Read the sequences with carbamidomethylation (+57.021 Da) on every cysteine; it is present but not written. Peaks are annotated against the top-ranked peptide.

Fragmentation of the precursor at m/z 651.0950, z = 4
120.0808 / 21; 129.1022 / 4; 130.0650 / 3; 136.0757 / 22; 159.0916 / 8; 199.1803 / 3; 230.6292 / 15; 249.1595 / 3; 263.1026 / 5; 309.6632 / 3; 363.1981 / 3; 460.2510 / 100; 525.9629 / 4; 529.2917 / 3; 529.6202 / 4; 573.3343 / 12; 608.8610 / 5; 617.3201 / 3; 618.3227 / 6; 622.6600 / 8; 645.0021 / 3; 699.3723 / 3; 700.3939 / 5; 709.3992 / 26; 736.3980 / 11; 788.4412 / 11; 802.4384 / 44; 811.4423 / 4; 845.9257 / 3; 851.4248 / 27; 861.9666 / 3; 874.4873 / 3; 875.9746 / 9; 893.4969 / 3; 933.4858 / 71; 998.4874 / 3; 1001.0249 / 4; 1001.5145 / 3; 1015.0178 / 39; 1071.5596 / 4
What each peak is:
F immonium: 120.0808
Y immonium: 136.0757
W immonium: 159.0916
y4²⁺: 230.6292
int(FD): 263.1026
y3: 363.1981
y4: 460.2510
y5: 573.3343
b11²⁺: 608.8610
b16³⁺: 622.6600
b13-H2O²⁺: 700.3939
b13²⁺: 709.3992
y6: 736.3980
b14²⁺: 802.4384
y14-H2O²⁺: 845.9257
y7: 851.4248
b15²⁺: 875.9746
b8: 893.4969
b16²⁺: 933.4858
y8: 998.4874
y16²⁺: 1001.5145
b17²⁺: 1015.0178
b18²⁺: 1071.5596
Sequence: TQLSLGRHPIISNWFDYIPSTR - 90%
Modified residues: none
Elemental formula: C119H181N33O33
Error: +0.4 ppm
Matched intensity: 87%
Precursor neutral mass: 2600.351 Da
Residues the ladder does not order: T1-G6, R7-H8, P9-I11, S12-N13, S20-R22

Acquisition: Sample details: run type: standard. Tandem mass spectra were obtained by HCD. Sample: chemically synthesised peptides.